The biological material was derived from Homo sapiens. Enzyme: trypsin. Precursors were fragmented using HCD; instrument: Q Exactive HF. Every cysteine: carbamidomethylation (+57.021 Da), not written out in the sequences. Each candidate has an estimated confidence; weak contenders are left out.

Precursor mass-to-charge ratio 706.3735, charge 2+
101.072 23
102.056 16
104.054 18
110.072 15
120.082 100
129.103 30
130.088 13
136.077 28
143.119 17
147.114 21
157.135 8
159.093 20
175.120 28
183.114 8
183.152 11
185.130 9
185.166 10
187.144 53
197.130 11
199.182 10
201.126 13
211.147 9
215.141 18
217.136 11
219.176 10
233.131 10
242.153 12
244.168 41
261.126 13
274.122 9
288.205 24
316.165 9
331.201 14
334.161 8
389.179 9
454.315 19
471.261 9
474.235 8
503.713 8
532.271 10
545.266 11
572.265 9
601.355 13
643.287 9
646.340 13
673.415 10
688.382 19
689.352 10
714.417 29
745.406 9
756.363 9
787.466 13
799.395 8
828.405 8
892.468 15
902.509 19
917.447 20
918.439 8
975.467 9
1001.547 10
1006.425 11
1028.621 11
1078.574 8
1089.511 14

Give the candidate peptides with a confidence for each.
VSFWFVVTDPSK (prob. 0.99)

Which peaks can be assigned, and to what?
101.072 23 ?
102.056 16 ?
104.054 18 ?
110.072 15 ?
120.082 100 imm. F
129.103 30 y_1-H2O
130.088 13 y_1-NH3
136.077 28 ?
143.119 17 ?
147.114 21 y_1
157.135 8 ?
159.093 20 imm. W
175.120 28 ?
183.114 8 ?
183.152 11 ?
185.130 9 ?
185.166 10 ?
187.144 53 ?
197.130 11 ?
199.182 10 ?
201.126 13 ?
211.147 9 ?
215.141 18 ?
217.136 11 ?
219.176 10 ?
233.131 10 ?
242.153 12 ?
244.168 41 ?
261.126 13 ?
274.122 9 ?
288.205 24 ?
316.165 9 b_3-H2O
331.201 14 y_3
334.161 8 ?
389.179 9 ?
454.315 19 ?
471.261 9 ?
474.235 8 ?
503.713 8 ?
532.271 10 ?
545.266 11 ?
572.265 9 ?
601.355 13 ?
643.287 9 ?
646.340 13 y_6
673.415 10 ?
688.382 19 ?
689.352 10 ?
714.417 29 ?
745.406 9 y_7
756.363 9 ?
787.466 13 ?
799.395 8 ?
828.405 8 ?
892.468 15 y_8
902.509 19 ?
917.447 20 ?
918.439 8 ?
975.467 9 ?
1001.547 10 ?
1006.425 11 ?
1028.621 11 ?
1078.574 8 y_9
1089.511 14 ?

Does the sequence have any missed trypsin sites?
It has none.

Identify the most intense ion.
The peak at m/z 120.082 is the ion imm. F, which here means the immonium ion of phenylalanine.

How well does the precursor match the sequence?
The expected m/z is 706.3665, making the error +10.0 ppm.